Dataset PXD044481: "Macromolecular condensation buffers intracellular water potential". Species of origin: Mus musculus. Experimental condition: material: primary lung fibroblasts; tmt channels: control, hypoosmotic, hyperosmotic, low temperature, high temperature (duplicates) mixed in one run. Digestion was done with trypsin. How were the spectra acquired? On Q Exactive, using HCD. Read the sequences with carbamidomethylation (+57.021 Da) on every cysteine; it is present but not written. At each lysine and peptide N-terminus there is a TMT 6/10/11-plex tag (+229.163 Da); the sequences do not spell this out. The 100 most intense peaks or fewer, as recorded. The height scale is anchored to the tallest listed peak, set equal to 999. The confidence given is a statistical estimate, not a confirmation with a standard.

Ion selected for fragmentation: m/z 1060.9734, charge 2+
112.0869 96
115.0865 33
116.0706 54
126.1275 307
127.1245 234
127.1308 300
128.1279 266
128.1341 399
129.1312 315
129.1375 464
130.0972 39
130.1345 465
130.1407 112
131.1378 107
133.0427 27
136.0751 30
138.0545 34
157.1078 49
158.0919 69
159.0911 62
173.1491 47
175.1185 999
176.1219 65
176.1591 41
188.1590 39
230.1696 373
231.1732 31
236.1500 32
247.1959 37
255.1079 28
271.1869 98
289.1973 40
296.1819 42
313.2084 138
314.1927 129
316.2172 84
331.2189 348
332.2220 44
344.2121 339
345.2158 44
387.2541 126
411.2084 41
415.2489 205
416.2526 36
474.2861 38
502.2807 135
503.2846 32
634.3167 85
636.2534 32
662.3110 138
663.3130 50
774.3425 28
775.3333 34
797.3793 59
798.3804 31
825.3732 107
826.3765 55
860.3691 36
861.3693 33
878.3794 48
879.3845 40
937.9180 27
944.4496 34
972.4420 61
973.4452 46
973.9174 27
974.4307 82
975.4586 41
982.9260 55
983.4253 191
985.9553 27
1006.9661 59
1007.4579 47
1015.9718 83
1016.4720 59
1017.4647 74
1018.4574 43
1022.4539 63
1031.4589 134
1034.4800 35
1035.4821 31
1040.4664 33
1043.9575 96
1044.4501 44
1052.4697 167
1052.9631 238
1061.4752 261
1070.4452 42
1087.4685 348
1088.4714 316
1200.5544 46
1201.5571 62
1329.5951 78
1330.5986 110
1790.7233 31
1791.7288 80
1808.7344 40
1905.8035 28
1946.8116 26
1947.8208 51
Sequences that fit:
1. NASCYFDIEWCDRR - very strong, 99%
PTMs: only the fixed ones; Chemical formula: C88[13C]4H134N25[15N]O28S2; Calculated monoisotopic mass: 2119.9407 Da; Error: -4.0 ppm; Bonds covered: 11 of 13; From protein: Fascin (Fscn1, Q61553); Residues: 331-344; Taxon: Mus musculus; Measured neutral mass: 2119.932 Da; Stretches of unproven order: W10-D12
Explained peaks:
112.09: Imm-R-NH3
126.13: reporter
127.12: reporter
127.13: reporter
128.13: reporter
128.13: reporter
129.13: reporter
129.14: reporter
130.13: reporter
130.14: reporter
131.14: reporter
133.04: Imm-C(cam)
136.08: Imm-Y
157.11: y1-H2O
158.09: y1-NH3
159.09: Imm-W
175.12: y1
176.12: y1 iso1
230.17: cleaved tag
231.17: cleaved tag iso1
313.21: y2-H2O
314.19: y2-NH3
316.22: a1
331.22: y2
332.22: y2 iso1
344.21: b1
345.22: b1 iso1
387.25: a2
415.25: b2
416.25: b2 iso1
474.29: a3
502.28: b3
503.28: b3 iso1
634.32: a4
662.31: b4
663.31: b4 iso1
774.34: y5-H2O
775.33: y5-NH3
797.38: a5
798.38: a5 iso1
825.37: b5
826.38: b5 iso1
944.45: a6
972.44: b6
973.45: b6 iso1
973.92: b13^2
1034.48: y7
1035.48: y7 iso1
1052.47: precursor-NH3^2
1052.96: precursor-NH3^2 iso1
1070.45: b7-NH3
1087.47: b7
1088.47: b7 iso1
1200.55: b8
1201.56: b8 iso1
1329.60: b9
1330.60: b9 iso1
1790.72: b12